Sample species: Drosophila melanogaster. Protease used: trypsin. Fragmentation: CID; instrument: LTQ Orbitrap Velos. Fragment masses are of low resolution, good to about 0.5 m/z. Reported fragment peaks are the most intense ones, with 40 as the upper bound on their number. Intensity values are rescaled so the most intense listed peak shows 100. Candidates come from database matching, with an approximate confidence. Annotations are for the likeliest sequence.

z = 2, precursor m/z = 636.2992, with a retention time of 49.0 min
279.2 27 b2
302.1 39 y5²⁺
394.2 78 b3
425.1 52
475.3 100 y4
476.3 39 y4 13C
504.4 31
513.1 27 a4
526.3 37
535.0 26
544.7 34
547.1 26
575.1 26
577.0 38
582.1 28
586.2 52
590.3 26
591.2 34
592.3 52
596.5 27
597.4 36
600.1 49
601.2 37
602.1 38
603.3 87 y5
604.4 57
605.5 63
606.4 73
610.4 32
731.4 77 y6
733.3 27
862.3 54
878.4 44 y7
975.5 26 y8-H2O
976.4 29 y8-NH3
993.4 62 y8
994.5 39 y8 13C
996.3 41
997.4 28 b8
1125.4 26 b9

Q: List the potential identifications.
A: YDDFQQSLQK
Certainty: 99%

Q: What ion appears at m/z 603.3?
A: m/z 603.3 = y5; the last 5 residues (QSLQK), charge 1+.